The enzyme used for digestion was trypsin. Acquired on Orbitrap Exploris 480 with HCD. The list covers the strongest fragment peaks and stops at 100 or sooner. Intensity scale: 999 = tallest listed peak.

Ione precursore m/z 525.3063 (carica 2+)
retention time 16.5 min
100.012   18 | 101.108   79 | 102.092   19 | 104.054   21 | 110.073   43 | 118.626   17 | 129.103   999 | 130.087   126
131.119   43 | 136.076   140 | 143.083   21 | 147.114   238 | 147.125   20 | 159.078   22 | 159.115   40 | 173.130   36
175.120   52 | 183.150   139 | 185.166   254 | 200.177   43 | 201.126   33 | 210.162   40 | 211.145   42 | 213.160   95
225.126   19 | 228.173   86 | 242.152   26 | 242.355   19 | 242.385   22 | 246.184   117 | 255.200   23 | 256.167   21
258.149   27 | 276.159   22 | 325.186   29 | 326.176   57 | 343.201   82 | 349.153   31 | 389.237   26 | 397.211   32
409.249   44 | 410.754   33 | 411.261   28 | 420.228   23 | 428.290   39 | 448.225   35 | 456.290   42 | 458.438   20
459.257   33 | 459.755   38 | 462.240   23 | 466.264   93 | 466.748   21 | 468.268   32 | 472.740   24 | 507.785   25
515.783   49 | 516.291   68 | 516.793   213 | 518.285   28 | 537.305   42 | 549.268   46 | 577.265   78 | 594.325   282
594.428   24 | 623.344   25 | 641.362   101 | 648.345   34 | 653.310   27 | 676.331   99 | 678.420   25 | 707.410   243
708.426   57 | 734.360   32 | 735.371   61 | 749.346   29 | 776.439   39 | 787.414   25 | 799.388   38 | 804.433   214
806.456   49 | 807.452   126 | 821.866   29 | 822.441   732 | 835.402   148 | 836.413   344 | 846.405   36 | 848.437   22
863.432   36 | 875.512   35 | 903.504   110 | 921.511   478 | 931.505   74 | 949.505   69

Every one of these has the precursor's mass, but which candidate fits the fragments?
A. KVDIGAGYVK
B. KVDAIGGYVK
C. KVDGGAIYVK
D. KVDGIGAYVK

Which one? A, KVDIGAGYVK. The matched b and y ions number 15 for A, 12 for B, 11 for C and 12 for D.

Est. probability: 99%
Labelled peaks: 101.108 a1 | 129.103 y1-H2O | 130.087 y1-NH3 | 136.076 imm(Y) | 147.114 y1 | 200.177 a2 | 210.162 b2-H2O | 211.145 b2-NH3 | 228.173 b2 | 242.152 internal IGA | 246.184 y2 | 325.186 b3-H2O | 326.176 b3-NH3 | 343.201 b3 | 349.153 internal GAGY | 409.249 y3 | 428.290 a4 | 456.290 b4 | 466.264 y4 | 516.291 p-H2O^2 | 516.793 p-NH3^2 | 537.305 y5 | 594.325 y6 | 623.344 b7-H2O | 641.362 b7 | 707.410 y7 | 776.439 a8 | 787.414 b8-NH3 | 804.433 b8 | 822.441 y8 | 903.504 b9 | 921.511 y9